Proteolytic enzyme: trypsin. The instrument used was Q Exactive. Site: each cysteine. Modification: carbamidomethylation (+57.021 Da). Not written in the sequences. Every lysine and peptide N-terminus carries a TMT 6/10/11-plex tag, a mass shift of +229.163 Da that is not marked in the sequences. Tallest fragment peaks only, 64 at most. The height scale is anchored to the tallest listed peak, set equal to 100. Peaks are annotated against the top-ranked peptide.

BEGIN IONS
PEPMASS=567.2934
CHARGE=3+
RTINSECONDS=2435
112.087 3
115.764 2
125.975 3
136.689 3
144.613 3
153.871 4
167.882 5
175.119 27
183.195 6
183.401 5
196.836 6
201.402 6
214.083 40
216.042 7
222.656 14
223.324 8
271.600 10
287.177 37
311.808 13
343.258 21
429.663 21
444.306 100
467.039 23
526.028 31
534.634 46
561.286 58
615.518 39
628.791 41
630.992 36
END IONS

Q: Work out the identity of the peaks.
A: 175.119 is y1 | 222.656 is y3++ | 287.177 is y4++ | 628.791 is y9++ | 343.258 is b1 | 444.306 is b2 | 534.634 is precursor-H3PO4+++ | 561.286 is precursor-H2O+++ | 112.087 is imm. R-NH3 | 216.042 is imm. Y(ph)

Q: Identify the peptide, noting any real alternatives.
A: LTPY(+79.97)EVDELRR, 95%

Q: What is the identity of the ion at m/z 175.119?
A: Assignment for m/z 175.119: y1, i.e. the last residue (R), charge 1+.

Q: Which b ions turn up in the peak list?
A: b1 and b2.